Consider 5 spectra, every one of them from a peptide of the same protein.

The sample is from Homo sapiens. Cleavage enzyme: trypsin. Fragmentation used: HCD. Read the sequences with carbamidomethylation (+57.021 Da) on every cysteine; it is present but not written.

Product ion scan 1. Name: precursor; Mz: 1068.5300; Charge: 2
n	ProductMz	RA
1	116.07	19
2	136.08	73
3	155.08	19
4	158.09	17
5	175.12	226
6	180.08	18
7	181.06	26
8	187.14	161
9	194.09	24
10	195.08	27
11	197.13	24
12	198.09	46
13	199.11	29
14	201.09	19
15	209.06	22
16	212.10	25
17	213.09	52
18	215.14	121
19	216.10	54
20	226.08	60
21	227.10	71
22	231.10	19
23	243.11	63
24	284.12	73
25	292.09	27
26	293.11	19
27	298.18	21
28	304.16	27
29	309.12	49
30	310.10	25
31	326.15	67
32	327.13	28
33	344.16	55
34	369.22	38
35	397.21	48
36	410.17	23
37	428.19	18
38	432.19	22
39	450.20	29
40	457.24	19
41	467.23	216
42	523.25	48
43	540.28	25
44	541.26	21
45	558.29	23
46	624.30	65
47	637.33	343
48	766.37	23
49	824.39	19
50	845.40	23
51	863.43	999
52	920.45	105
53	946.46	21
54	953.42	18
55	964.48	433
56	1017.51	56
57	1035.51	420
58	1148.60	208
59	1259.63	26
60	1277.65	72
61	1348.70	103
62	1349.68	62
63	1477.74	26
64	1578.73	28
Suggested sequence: TLTNQTEAELATPEGIYER (0.99)
Ion assignments:
- 136.08: Imm-Y
- 158.09: y1-NH3
- 175.12: y1
- 187.14: a2
- 197.13: b2-H2O
- 198.09: internal TN-H2O
- 199.11: internal TP
- 201.09: internal EA
- 213.09: internal TE-H2O
- 215.14: b2
- 216.10: internal TN
- 227.10: internal PE
- 231.10: internal TE
- 243.11: internal NQ
- 284.12: internal PEG
- 293.11: internal YE
- 298.18: b3-H2O
- 304.16: y2
- 326.15: internal TNQ-H2O
- 344.16: internal TNQ
- 397.21: internal PEGI
- 450.20: y3-NH3
- 457.24: internal LTNQ
- 467.23: y3
- 540.28: b5-H2O
- 541.26: b5-NH3
- 558.29: b5
- 637.33: y5
- 766.37: y6
- 863.43: y7
- 946.46: y8-H2O
- 964.48: y8
- 1017.51: y9-H2O
- 1035.51: y9
- 1148.60: y10
- 1259.63: y11-H2O
- 1277.65: y11

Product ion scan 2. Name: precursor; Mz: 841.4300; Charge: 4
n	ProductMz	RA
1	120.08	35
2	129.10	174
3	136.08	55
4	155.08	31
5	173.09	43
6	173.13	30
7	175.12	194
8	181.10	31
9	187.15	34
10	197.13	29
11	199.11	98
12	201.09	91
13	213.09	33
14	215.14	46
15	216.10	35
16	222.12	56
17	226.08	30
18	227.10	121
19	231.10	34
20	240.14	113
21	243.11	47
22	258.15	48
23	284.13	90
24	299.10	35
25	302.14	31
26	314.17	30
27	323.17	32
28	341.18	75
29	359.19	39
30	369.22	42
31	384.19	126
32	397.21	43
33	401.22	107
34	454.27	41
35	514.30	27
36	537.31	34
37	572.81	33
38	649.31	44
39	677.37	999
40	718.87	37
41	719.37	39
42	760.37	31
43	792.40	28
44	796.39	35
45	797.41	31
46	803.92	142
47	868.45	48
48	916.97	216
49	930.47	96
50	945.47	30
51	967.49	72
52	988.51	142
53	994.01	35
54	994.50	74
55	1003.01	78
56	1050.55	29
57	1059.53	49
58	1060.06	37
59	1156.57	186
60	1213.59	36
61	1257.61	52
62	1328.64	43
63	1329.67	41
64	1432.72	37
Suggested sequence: EKTLTNQTEAELATPEGIYERPVDYLPER (0.99)
Ion assignments:
- 136.08: Imm-Y
- 155.08: internal AT-H2O
- 173.09: internal AT
- 175.12: y1
- 181.10: internal TP-H2O
- 187.15: internal TL-CO
- 197.13: internal PV
- 199.11: internal TP
- 201.09: internal EA
- 213.09: internal TE-H2O
- 215.14: internal TL
- 216.10: internal TN
- 227.10: internal PE
- 231.10: internal TE
- 240.14: b2-H2O
- 243.11: internal NQ
- 258.15: b2
- 284.13: internal PEG
- 302.14: internal TEA
- 314.17: internal AEL
- 341.18: b3-H2O
- 359.19: b3
- 384.19: y3-NH3
- 397.21: internal PEGI
- 401.22: y3
- 454.27: b4-H2O
- 514.30: y4
- 572.81: y9²⁺
- 677.37: y5
- 718.87: y11²⁺
- 719.37: y11²⁺ iso1
- 792.40: y6
- 803.92: y13²⁺
- 868.45: y14²⁺
- 916.97: y15²⁺
- 967.49: y16²⁺
- 988.51: y8
- 994.01: y17-H2O²⁺
- 994.50: y17-NH3²⁺
- 1003.01: y17²⁺
- 1050.55: y18-H2O²⁺
- 1329.67: y23-H2O²⁺

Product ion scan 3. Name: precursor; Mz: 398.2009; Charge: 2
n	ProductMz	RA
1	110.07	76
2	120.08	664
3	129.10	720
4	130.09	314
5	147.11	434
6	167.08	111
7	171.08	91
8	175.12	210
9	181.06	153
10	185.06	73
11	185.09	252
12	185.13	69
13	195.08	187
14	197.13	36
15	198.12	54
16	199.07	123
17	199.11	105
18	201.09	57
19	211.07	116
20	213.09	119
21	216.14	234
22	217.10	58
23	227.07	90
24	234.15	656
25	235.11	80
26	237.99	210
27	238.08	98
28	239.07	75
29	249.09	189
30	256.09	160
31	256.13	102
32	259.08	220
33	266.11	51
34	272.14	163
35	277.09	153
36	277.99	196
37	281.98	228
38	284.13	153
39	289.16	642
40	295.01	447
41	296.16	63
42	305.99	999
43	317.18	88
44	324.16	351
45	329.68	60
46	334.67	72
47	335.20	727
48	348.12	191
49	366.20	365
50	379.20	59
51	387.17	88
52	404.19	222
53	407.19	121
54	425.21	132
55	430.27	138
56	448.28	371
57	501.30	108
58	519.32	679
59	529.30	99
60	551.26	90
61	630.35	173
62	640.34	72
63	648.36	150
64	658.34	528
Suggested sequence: M(ox)EALTSK (0.99)
Ion assignments:
- 129.10: y1-H2O
- 130.09: y1-NH3
- 147.11: y1
- 213.09: b2-CH4SO
- 216.14: y2-H2O
- 234.15: y2
- 249.09: a2
- 259.08: b2-H2O
- 277.09: b2
- 284.13: b3-CH4SO
- 317.18: y3-H2O
- 335.20: y3
- 348.12: b3
- 366.20: precursor-CH4SO²⁺
- 430.27: y4-H2O
- 448.28: y4
- 501.30: y5-H2O
- 519.32: y5
- 630.35: y6-H2O
- 648.36: y6

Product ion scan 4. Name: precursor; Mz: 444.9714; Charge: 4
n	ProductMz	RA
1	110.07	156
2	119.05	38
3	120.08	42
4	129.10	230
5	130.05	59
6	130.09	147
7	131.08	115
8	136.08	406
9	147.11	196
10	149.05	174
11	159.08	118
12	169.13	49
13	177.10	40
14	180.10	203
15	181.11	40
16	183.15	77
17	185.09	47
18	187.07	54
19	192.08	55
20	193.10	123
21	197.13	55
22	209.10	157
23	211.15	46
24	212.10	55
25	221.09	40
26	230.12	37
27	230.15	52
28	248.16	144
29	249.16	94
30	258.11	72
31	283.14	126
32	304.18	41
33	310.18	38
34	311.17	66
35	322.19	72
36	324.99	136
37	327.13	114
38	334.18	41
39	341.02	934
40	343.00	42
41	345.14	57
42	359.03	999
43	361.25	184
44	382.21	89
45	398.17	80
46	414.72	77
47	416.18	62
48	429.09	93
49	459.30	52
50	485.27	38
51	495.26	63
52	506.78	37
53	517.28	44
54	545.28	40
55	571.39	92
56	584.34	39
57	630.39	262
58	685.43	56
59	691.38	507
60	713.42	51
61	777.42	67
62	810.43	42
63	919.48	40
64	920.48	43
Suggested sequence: SAADAEGYLAHPVNAYK (0.99)
Ion assignments:
- 110.07: Imm-H
- 129.10: y1-H2O
- 130.09: y1-NH3
- 131.08: a2
- 136.08: Imm-Y
- 147.11: y1
- 159.08: b2
- 212.10: b3-H2O
- 230.12: b3
- 258.11: internal AAD
- 310.18: y2
- 311.17: internal PVN
- 322.19: internal LAH
- 327.13: b4-H2O
- 334.18: internal GYL
- 345.14: b4
- 382.21: internal PVNA
- 398.17: b5-H2O
- 414.72: y7²⁺
- 416.18: b5
- 495.26: y4
- 506.78: y9²⁺
- 545.28: internal PVNAY
- 691.38: y6

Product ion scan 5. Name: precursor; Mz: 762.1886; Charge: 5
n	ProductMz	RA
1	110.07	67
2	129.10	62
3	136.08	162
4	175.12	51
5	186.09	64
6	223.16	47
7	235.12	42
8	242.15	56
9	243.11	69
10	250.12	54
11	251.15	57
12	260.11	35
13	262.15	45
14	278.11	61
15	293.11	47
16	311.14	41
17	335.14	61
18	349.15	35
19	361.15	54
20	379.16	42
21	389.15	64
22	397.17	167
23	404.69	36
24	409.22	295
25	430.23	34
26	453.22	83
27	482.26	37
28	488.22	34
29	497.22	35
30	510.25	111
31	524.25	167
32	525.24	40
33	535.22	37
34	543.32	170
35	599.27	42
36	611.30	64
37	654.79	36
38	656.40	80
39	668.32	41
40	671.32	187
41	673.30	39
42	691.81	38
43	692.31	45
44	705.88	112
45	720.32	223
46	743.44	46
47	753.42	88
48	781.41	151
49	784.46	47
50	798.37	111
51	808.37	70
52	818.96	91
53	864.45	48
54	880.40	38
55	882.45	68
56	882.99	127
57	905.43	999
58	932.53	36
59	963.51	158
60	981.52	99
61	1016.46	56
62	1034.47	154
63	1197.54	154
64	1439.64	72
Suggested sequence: MQHITGLTVKTAELLQVANYGVGGQYEPHFDFSR (0.99)
Ion assignments:
- 110.07: Imm-H
- 136.08: Imm-Y
- 175.12: y1
- 186.09: internal AN
- 223.16: internal HI-CO
- 235.12: internal PH
- 242.15: internal LQ
- 243.11: internal GGQ
- 250.12: internal NY-CO
- 251.15: internal HI
- 260.11: b2
- 262.15: y2
- 278.11: internal NY
- 293.11: internal YE
- 335.14: internal NYG
- 349.15: internal ANY
- 379.16: b3-H2O
- 397.17: b3
- 404.69: y6²⁺
- 409.22: y3
- 430.23: internal KTAE
- 453.22: y7²⁺
- 482.26: b9-H2O²⁺
- 497.22: internal PHFD
- 510.25: b4
- 524.25: y4
- 599.27: y9²⁺
- 611.30: b5
- 654.79: y10-NH3²⁺
- 668.32: b6
- 671.32: y5
- 691.81: y11²⁺
- 692.31: y11²⁺ iso1
- 705.88: b13²⁺
- 720.32: y12²⁺
- 753.42: b14-H2O²⁺
- 781.41: b7
- 798.37: y14²⁺
- 808.37: y6
- 818.96: b15²⁺
- 864.45: b8-H2O
- 882.45: b8
- 882.99: b16²⁺
- 905.43: y7
- 932.53: b17²⁺
- 963.51: b9-H2O
- 981.52: b9
- 1016.46: y8-H2O
- 1034.47: y8
- 1197.54: y9
- 1439.64: y12

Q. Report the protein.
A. Prolyl 4-hydroxylase subunit alpha-2 (P4HA2, O15460).

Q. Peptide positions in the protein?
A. MEALTSK (65-71), SAADAEGYLAHPVNAYK (72-88), EKTLTNQTEAELATPEGIYERPVDYLPER (259-287), TLTNQTEAELATPEGIYER (261-279), MQHITGLTVKTAELLQVANYGVGGQYEPHFDFSR (402-435).

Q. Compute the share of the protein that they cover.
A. 87 of 535 residues (16%).